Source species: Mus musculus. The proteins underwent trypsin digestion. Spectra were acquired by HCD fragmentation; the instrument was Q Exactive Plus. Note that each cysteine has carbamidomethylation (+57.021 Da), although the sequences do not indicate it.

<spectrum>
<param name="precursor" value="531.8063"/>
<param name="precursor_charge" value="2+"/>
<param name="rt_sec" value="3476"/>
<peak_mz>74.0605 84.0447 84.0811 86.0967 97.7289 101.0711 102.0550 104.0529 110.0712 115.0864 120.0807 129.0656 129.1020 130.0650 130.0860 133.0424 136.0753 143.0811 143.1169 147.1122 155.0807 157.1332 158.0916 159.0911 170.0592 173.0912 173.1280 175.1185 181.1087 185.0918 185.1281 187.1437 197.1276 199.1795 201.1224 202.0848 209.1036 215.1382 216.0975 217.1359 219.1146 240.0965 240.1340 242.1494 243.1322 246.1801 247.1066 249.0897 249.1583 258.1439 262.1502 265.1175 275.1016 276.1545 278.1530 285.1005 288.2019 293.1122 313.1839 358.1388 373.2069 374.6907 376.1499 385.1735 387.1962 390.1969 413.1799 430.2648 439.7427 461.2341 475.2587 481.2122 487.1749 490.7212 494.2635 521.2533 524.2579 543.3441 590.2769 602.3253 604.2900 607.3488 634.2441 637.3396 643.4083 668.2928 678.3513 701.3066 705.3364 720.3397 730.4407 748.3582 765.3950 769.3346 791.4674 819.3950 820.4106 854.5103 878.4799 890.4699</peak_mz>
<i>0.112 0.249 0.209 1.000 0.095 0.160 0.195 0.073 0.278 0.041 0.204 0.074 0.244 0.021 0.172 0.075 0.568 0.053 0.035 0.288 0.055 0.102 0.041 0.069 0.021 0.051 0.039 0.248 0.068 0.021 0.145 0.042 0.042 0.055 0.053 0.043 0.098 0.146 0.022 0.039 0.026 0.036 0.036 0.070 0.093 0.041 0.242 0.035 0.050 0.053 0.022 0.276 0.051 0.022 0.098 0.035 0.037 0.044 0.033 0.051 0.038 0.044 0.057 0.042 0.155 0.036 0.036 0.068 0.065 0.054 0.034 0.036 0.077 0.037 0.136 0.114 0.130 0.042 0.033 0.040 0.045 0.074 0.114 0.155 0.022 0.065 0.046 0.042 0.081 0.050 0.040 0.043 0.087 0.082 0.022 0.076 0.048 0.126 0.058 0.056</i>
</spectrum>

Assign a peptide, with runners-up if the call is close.
LALQLHPDR [99%]

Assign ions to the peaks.
imm(Q-NH3) 84.0447, imm(L/I) 86.0967, imm(Q) 101.0711, imm(H) 110.0712, a2 157.1332, y1-NH3 158.0916, y1 175.1185, b2 185.1281, internal ALQ 313.1839, y6-NH3++ 374.6907, y3 387.1962, y7++ 439.7427, y8++ 475.2587, y4 524.2579, y5 637.3396, y6 765.3950, y7 878.4799

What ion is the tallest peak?
The ion imm(L/I) gives the peak at m/z 86.0967; it corresponds to the immonium ion of leucine or isoleucine.

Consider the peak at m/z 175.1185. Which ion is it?
The annotation at m/z 175.1185 is y1, which stands for the last residue (R), charge 1+.